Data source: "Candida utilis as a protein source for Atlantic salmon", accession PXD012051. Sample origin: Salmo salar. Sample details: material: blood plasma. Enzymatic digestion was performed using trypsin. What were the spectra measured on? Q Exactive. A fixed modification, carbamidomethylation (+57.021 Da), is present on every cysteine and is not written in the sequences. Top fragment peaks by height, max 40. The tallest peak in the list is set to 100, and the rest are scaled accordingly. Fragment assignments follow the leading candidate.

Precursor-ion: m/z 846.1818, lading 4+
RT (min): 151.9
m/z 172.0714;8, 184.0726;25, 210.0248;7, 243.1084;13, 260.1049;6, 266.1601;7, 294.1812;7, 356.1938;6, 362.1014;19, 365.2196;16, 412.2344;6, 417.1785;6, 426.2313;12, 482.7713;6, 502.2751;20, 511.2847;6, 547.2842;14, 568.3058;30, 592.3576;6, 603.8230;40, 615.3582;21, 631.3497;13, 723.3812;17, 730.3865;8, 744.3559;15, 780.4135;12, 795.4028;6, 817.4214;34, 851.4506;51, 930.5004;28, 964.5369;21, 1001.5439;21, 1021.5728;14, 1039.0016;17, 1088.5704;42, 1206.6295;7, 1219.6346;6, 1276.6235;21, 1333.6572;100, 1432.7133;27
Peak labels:
172.0714  int. GN
243.1084  int. GNA
260.1049  int. MGA
266.1601  b2
294.1812  y2
356.1938  int. AIGN
362.1014  int. MDD
365.2196  y3
417.1785  int. GLMD
426.2313  b9^2
482.7713  b10^2
502.2751  y4
511.2847  b11^2
568.3058  b12^2
592.3576  b6
603.8230  b13^2
615.3582  y5
730.3865  y6
780.4135  b8
795.4028  b17-NH3^2
817.4214  y7
851.4506  b9
930.5004  y8
964.5369  b10
1001.5439  y9
1021.5728  b11
1039.0016  y20^2
1088.5704  y10
1206.6295  b13
1219.6346  y11
1276.6235  y12
1333.6572  y13
1432.7133  y14
Peptide call: KHGGVIMGAIGNAVGLMDDLVGGMSALSDLHAFK (prob. 99%)
Mods: none | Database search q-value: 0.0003 | Protein match: Hemoglobin subunit alpha (HBA, C0H8L6) | Residues: 59-92 | Taxon: Salmo salar